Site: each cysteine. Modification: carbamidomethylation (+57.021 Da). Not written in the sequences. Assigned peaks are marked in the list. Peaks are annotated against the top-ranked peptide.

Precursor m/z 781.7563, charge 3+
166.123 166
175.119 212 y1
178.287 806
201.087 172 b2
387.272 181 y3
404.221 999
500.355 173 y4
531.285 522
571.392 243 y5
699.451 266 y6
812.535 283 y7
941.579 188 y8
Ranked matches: {"EALAFEQAAVAAETELQALLVR": "90%"}
Modifications: none
Formula: C104H171N27O34
Calculated monoisotopic mass: 2342.2482 Da
Intensity explained: 41%
Bond coverage: 8 of 21
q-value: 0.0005
Measured neutral mass: 2342.247 Da
Order not shown by the fragments: E1-A2, L3-T14, L20-V21

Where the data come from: The sample was prepared from Escherichia coli. Recorded for this sample: run type: fraction series; strain: K12; material: affinity pull-down eluate from cell lysate; genotype: SPA-tagged nusG; treatment: anti-FLAG pull-down, bait NusG; extract: sulfo-SDA crosslinked tryptic peptides, peptide size exclusion fraction; fraction: SEC fraction 07. Protease for the digest: trypsin. MS/MS acquired on Orbitrap Fusion Lumos.